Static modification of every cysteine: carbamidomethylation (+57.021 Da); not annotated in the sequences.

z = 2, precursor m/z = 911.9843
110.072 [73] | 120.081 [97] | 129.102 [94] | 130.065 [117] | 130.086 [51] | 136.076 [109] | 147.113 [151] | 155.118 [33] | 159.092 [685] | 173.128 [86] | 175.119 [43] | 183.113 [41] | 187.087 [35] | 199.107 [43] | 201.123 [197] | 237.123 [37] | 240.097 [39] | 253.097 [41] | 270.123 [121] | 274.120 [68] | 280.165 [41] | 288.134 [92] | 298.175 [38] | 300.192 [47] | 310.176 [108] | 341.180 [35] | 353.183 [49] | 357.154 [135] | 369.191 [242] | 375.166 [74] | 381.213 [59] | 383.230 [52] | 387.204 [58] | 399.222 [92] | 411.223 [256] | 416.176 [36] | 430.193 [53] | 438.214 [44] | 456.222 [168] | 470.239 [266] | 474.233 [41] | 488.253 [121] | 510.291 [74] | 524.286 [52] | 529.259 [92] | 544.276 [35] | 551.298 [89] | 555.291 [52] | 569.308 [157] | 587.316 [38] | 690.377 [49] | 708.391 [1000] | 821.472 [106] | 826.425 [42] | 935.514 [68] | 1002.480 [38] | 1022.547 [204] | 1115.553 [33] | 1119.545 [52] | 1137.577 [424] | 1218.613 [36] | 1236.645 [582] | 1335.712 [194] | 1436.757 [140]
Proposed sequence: LSWTVVDSNIPTVTYK
Confidence: confident, 99%
Could also be: none
PTMs: none
Theoretical neutral mass: 1821.9513 Da
Bond coverage: 13 of 15
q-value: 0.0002
Protein match: Titin isoform X1 (ttn.1, A0AC58GHJ4)
Residues: 19190-19205
Species: Danio rerio
Residues whose order the peaks leave open: L1-S2, P11-T12
Fragment matches:
708.391,y6
159.092,immonium W
1236.645,y11
1137.577,y10
470.239,b4-H2O
411.223,y3
369.191,b3-H2O
1022.547,y9
201.123,b2
1335.712,y12
569.308,b5-H2O
147.113,y1
1436.757,y13
357.154,internal SWT-H2O
270.123,internal WT-H2O
488.253,b4
136.076,immonium Y
310.176,y2
821.472,y7
129.102,y1-H2O
288.134,internal WT
399.222,internal PTVT
173.128,a2
375.166,internal SWT
510.291,y4
274.120,internal SW
935.514,y8
387.204,b3
430.193,internal DSNI
130.086,y1-NH3
690.377,y6-H2O
300.192,internal TVV
199.107,internal PT
474.233,internal SWTV
280.165,internal PTV-H2O
183.113,b2-H2O
587.316,b5
298.175,internal PTV
1002.480,b9
416.176,internal VDSN

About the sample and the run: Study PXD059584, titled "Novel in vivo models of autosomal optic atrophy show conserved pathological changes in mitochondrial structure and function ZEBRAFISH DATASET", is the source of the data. The sample derives from Danio rerio. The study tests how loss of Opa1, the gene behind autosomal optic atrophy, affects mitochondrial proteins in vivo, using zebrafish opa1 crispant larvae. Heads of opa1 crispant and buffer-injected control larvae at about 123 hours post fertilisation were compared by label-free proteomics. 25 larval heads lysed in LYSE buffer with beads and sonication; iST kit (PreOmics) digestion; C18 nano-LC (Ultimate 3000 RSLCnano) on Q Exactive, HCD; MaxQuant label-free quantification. Recorded for this sample: material: larval heads. The protein sample was treated with trypsin for digestion. Data were collected on Q Exactive. Where isotope peaks gave a fragment's charge, it was converted to its singly charged m/z.